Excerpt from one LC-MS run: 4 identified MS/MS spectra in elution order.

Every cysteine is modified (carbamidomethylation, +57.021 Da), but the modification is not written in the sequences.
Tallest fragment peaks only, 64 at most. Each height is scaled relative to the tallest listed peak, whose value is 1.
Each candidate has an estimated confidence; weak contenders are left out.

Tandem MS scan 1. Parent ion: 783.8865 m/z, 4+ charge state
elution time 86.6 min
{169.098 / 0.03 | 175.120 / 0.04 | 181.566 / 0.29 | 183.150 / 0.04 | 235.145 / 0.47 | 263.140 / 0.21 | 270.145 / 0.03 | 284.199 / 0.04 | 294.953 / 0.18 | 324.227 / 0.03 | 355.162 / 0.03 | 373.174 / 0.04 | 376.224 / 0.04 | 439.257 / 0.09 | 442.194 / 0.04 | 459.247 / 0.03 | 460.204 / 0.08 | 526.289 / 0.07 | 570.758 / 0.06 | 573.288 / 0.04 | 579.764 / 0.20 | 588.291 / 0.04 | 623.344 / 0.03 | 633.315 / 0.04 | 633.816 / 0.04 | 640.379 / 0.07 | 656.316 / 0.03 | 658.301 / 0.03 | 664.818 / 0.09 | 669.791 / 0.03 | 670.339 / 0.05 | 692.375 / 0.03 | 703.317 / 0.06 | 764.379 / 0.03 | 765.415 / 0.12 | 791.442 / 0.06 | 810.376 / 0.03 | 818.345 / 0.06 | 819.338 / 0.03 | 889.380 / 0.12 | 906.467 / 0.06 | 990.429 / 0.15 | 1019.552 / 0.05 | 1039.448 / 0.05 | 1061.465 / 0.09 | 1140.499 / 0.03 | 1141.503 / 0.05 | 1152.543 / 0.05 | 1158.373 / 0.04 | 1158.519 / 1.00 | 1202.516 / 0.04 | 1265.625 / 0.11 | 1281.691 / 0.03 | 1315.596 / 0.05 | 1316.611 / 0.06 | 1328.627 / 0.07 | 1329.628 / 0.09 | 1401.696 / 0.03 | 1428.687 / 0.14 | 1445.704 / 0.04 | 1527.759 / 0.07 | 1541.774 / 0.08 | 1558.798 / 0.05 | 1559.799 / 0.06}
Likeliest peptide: YVILNDVHVDIMDYIK(+42.01)PATADDEHFR via the M+1 peak
Confidence: 99%
Other candidates: n/a
Molecular formula: C141H211N35O44S; Neutral mass: 3131.517 Da (M+1 peak)
Interpreted peaks:
{169.098 / 0.03 "int(PA)" | 175.120 / 0.04 "y_1+" | 181.566 / 0.29 "?" | 183.150 / 0.04 "?" | 235.145 / 0.47 "a_2+" | 263.140 / 0.21 "b_2+" | 270.145 / 0.03 "int(PAT)" | 284.199 / 0.04 "int(IK(+42.01))" | 294.953 / 0.18 "?" | 324.227 / 0.03 "?" | 355.162 / 0.03 "?" | 373.174 / 0.04 "?" | 376.224 / 0.04 "b_3+" | 439.257 / 0.09 "?" | 442.194 / 0.04 "?" | 459.247 / 0.03 "y_3+" | 460.204 / 0.08 "?" | 526.289 / 0.07 "?" | 570.758 / 0.06 "y_10-H2O++" | 573.288 / 0.04 "?" | 579.764 / 0.20 "y_10++" | 588.291 / 0.04 "y_4+" | 623.344 / 0.03 "?" | 633.315 / 0.04 "?" | 633.816 / 0.04 "?" | 640.379 / 0.07 "?" | 656.316 / 0.03 "?" | 658.301 / 0.03 "?" | 664.818 / 0.09 "y_11++" | 669.791 / 0.03 "?" | 670.339 / 0.05 "?" | 692.375 / 0.03 "?" | 703.317 / 0.06 "y_5+" | 764.379 / 0.03 "b_13++" | 765.415 / 0.12 "?" | 791.442 / 0.06 "?" | 810.376 / 0.03 "?" | 818.345 / 0.06 "y_6+" | 819.338 / 0.03 "?" | 889.380 / 0.12 "y_7+" | 906.467 / 0.06 "?" | 990.429 / 0.15 "y_8+" | 1019.552 / 0.05 "?" | 1039.448 / 0.05 "?" | 1061.465 / 0.09 "y_9+" | 1140.499 / 0.03 "y_10-H2O+" | 1141.503 / 0.05 "y_10-NH3+" | 1152.543 / 0.05 "?" | 1158.373 / 0.04 "?" | 1158.519 / 1.00 "y_10+" | 1202.516 / 0.04 "?" | 1265.625 / 0.11 "?" | 1281.691 / 0.03 "b_11+" | 1315.596 / 0.05 "?" | 1316.611 / 0.06 "?" | 1328.627 / 0.07 "y_11+" | 1329.628 / 0.09 "y_11+ isotope" | 1401.696 / 0.03 "?" | 1428.687 / 0.14 "?" | 1445.704 / 0.04 "?" | 1527.759 / 0.07 "b_13+" | 1541.774 / 0.08 "?" | 1558.798 / 0.05 "?" | 1559.799 / 0.06 "?"}

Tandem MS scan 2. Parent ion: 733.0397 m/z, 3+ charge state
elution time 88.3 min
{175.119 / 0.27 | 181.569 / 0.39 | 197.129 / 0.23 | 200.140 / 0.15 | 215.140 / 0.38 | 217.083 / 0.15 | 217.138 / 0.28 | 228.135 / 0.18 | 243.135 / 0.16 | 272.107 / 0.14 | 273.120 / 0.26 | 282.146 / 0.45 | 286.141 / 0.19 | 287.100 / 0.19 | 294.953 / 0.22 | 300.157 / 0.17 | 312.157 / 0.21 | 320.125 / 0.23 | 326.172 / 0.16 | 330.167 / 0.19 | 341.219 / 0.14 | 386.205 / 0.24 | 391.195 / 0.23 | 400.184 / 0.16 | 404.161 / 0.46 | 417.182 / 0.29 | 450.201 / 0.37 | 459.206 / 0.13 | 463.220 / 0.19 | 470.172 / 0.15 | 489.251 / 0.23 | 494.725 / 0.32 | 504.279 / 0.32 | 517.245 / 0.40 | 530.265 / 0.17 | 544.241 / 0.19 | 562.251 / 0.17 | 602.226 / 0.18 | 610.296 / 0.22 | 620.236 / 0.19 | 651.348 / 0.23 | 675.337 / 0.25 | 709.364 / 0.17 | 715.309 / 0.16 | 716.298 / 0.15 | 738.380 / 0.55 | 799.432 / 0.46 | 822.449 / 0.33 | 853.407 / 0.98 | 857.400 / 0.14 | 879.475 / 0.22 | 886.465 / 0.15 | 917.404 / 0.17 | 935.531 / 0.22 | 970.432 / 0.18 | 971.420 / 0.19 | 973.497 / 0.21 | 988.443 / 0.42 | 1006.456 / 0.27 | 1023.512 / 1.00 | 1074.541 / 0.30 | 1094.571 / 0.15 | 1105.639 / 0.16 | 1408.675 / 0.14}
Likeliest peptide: EIFDGIIGNDVK(+42.01)DSFLTDR via the M+1 peak
Confidence: 99%
Other candidates: n/a
Molecular formula: C97H150N24O34; Neutral mass: 2196.097 Da (M+1 peak)
Interpreted peaks:
{175.119 / 0.27 "y_1+" | 181.569 / 0.39 "?" | 197.129 / 0.23 "?" | 200.140 / 0.15 "?" | 215.140 / 0.38 "a_2+" | 217.083 / 0.15 "?" | 217.138 / 0.28 "?" | 228.135 / 0.18 "?" | 243.135 / 0.16 "b_2+" | 272.107 / 0.14 "?" | 273.120 / 0.26 "y_2-NH3+" | 282.146 / 0.45 "?" | 286.141 / 0.19 "int(DGI)" | 287.100 / 0.19 "int(GND)" | 294.953 / 0.22 "?" | 300.157 / 0.17 "?" | 312.157 / 0.21 "int(LTD-H2O)" | 320.125 / 0.23 "int(FDG)" | 326.172 / 0.16 "?" | 330.167 / 0.19 "int(LTD)" | 341.219 / 0.14 "int(GIIG)" | 386.205 / 0.24 "?" | 391.195 / 0.23 "y_3+" | 400.184 / 0.16 "int(IGND)" | 404.161 / 0.46 "?" | 417.182 / 0.29 "?" | 450.201 / 0.37 "?" | 459.206 / 0.13 "?" | 463.220 / 0.19 "int(DSFL)" | 470.172 / 0.15 "?" | 489.251 / 0.23 "?" | 494.725 / 0.32 "?" | 504.279 / 0.32 "y_4+" | 517.245 / 0.40 "?" | 530.265 / 0.17 "?" | 544.241 / 0.19 "b_5-H2O+" | 562.251 / 0.17 "b_5+" | 602.226 / 0.18 "?" | 610.296 / 0.22 "?" | 620.236 / 0.19 "?" | 651.348 / 0.23 "y_5+" | 675.337 / 0.25 "b_6+" | 709.364 / 0.17 "?" | 715.309 / 0.16 "?" | 716.298 / 0.15 "?" | 738.380 / 0.55 "y_6+" | 799.432 / 0.46 "?" | 822.449 / 0.33 "?" | 853.407 / 0.98 "y_7+" | 857.400 / 0.14 "?" | 879.475 / 0.22 "?" | 886.465 / 0.15 "?" | 917.404 / 0.17 "?" | 935.531 / 0.22 "?" | 970.432 / 0.18 "?" | 971.420 / 0.19 "?" | 973.497 / 0.21 "?" | 988.443 / 0.42 "?" | 1006.456 / 0.27 "?" | 1023.512 / 1.00 "y_8+" | 1074.541 / 0.30 "?" | 1094.571 / 0.15 "?" | 1105.639 / 0.16 "?" | 1408.675 / 0.14 "y_12+"}

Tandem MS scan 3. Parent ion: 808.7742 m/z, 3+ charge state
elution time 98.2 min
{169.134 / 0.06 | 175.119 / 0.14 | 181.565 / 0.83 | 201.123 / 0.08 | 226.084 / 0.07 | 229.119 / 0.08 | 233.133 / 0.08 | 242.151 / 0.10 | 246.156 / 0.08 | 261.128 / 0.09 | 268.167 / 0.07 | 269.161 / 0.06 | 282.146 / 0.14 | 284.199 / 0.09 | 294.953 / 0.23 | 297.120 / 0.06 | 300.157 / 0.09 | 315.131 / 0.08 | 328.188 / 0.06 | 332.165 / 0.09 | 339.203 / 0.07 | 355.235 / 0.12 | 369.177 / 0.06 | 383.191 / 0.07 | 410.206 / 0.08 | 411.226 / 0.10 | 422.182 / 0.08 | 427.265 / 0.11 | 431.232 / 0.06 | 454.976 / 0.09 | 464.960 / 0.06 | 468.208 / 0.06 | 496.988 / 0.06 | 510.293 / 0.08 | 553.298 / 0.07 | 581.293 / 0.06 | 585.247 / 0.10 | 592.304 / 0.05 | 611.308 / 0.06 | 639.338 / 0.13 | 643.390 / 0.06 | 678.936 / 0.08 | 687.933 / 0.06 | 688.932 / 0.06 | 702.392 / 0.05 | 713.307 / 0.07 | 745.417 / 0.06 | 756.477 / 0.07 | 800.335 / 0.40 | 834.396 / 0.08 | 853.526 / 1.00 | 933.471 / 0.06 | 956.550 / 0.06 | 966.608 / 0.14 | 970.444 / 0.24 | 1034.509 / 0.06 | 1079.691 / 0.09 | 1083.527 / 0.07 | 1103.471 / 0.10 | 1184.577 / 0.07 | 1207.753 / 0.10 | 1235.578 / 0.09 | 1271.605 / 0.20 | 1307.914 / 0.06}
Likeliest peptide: ENALYDYYALQLLPLQK(+42.01)AVR via the M+1 peak
Confidence: 90%
Other candidates: n/a
Molecular formula: C113H175N27O32; Neutral mass: 2423.301 Da (M+1 peak)
Interpreted peaks:
{169.134 / 0.06 "?" | 175.119 / 0.14 "y_1+" | 181.565 / 0.83 "?" | 201.123 / 0.08 "?" | 226.084 / 0.07 "b_2-H2O+" | 229.119 / 0.08 "?" | 233.133 / 0.08 "?" | 242.151 / 0.10 "?" | 246.156 / 0.08 "?" | 261.128 / 0.09 "?" | 268.167 / 0.07 "?" | 269.161 / 0.06 "?" | 282.146 / 0.14 "?" | 284.199 / 0.09 "?" | 294.953 / 0.23 "?" | 297.120 / 0.06 "b_3-H2O+" | 300.157 / 0.09 "?" | 315.131 / 0.08 "b_3+" | 328.188 / 0.06 "?" | 332.165 / 0.09 "?" | 339.203 / 0.07 "int(PLQ)" | 355.235 / 0.12 "int(LQL)" | 369.177 / 0.06 "?" | 383.191 / 0.07 "?" | 410.206 / 0.08 "b_4-H2O+" | 411.226 / 0.10 "?" | 422.182 / 0.08 "?" | 427.265 / 0.11 "y_7++" | 431.232 / 0.06 "?" | 454.976 / 0.09 "?" | 464.960 / 0.06 "?" | 468.208 / 0.06 "?" | 496.988 / 0.06 "?" | 510.293 / 0.08 "?" | 553.298 / 0.07 "?" | 581.293 / 0.06 "?" | 585.247 / 0.10 "?" | 592.304 / 0.05 "?" | 611.308 / 0.06 "?" | 639.338 / 0.13 "?" | 643.390 / 0.06 "y_5+" | 678.936 / 0.08 "?" | 687.933 / 0.06 "y_12-NH3++" | 688.932 / 0.06 "?" | 702.392 / 0.05 "?" | 713.307 / 0.07 "?" | 745.417 / 0.06 "?" | 756.477 / 0.07 "y_6+" | 800.335 / 0.40 "?" | 834.396 / 0.08 "?" | 853.526 / 1.00 "y_7+" | 933.471 / 0.06 "?" | 956.550 / 0.06 "?" | 966.608 / 0.14 "y_8+" | 970.444 / 0.24 "?" | 1034.509 / 0.06 "?" | 1079.691 / 0.09 "y_9+" | 1083.527 / 0.07 "?" | 1103.471 / 0.10 "b_9+" | 1184.577 / 0.07 "?" | 1207.753 / 0.10 "y_10+" | 1235.578 / 0.09 "?" | 1271.605 / 0.20 "?" | 1307.914 / 0.06 "?"}

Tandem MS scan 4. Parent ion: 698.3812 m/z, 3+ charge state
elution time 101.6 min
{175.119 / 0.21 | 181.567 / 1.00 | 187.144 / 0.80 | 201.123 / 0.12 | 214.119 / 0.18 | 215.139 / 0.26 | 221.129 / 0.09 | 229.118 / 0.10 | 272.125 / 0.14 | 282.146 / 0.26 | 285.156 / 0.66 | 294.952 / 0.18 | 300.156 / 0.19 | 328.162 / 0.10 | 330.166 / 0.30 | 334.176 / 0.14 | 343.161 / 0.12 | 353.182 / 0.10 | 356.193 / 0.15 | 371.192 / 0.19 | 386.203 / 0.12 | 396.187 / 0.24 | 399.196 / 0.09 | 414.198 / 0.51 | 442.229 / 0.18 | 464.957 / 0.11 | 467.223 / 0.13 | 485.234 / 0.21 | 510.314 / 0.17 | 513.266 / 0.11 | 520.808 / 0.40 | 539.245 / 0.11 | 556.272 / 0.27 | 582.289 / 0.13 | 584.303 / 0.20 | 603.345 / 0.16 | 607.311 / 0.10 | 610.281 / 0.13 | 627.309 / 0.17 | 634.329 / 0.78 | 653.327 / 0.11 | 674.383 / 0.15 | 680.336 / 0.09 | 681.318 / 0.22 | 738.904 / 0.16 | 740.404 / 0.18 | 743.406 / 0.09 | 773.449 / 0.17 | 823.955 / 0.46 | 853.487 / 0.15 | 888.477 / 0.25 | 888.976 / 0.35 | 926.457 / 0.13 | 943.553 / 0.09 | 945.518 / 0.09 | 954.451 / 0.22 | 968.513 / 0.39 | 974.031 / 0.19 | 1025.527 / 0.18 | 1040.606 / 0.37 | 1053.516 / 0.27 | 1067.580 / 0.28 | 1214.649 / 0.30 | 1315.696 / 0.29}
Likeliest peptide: TLDLYK(+42.01)TFVDLTEHVVR via the M+2 peak
Confidence: 99%
Other candidates: n/a
Molecular formula: C96H151N23O29; Neutral mass: 2092.122 Da (M+2 peak)
Interpreted peaks:
{175.119 / 0.21 "y_1+" | 181.567 / 1.00 "?" | 187.144 / 0.80 "a_2+" | 201.123 / 0.12 "?" | 214.119 / 0.18 "?" | 215.139 / 0.26 "b_2+" | 221.129 / 0.09 "?" | 229.118 / 0.10 "?" | 272.125 / 0.14 "?" | 282.146 / 0.26 "?" | 285.156 / 0.66 "?" | 294.952 / 0.18 "?" | 300.156 / 0.19 "?" | 328.162 / 0.10 "?" | 330.166 / 0.30 "b_3+" | 334.176 / 0.14 "?" | 343.161 / 0.12 "?" | 353.182 / 0.10 "?" | 356.193 / 0.15 "?" | 371.192 / 0.19 "?" | 386.203 / 0.12 "?" | 396.187 / 0.24 "?" | 399.196 / 0.09 "?" | 414.198 / 0.51 "?" | 442.229 / 0.18 "?" | 464.957 / 0.11 "?" | 467.223 / 0.13 "int(TEHV)" | 485.234 / 0.21 "?" | 510.314 / 0.17 "y_4+" | 513.266 / 0.11 "?" | 520.808 / 0.40 "?" | 539.245 / 0.11 "?" | 556.272 / 0.27 "?" | 582.289 / 0.13 "int(YK(+42.01)TF)" | 584.303 / 0.20 "?" | 603.345 / 0.16 "?" | 607.311 / 0.10 "?" | 610.281 / 0.13 "?" | 627.309 / 0.17 "?" | 634.329 / 0.78 "?" | 653.327 / 0.11 "?" | 674.383 / 0.15 "?" | 680.336 / 0.09 "?" | 681.318 / 0.22 "?" | 738.904 / 0.16 "?" | 740.404 / 0.18 "y_6+" | 743.406 / 0.09 "y_12++" | 773.449 / 0.17 "?" | 823.955 / 0.46 "?" | 853.487 / 0.15 "y_7+" | 888.477 / 0.25 "?" | 888.976 / 0.35 "?" | 926.457 / 0.13 "?" | 943.553 / 0.09 "?" | 945.518 / 0.09 "?" | 954.451 / 0.22 "?" | 968.513 / 0.39 "y_8+" | 974.031 / 0.19 "?" | 1025.527 / 0.18 "?" | 1040.606 / 0.37 "?" | 1053.516 / 0.27 "?" | 1067.580 / 0.28 "y_9+" | 1214.649 / 0.30 "y_10+" | 1315.696 / 0.29 "y_11+"}

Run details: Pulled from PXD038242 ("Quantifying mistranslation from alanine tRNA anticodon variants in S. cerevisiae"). The sample under study is from Saccharomyces cerevisiae. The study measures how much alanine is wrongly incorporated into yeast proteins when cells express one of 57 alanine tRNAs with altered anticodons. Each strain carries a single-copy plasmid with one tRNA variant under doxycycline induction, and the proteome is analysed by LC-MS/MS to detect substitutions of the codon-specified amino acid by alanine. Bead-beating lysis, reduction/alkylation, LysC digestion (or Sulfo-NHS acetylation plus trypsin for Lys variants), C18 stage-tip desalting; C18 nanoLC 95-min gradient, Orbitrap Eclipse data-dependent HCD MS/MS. The protein sample was treated with trypsin for digestion. The mass spectrometer used was Orbitrap Eclipse, with HCD as the fragmentation method.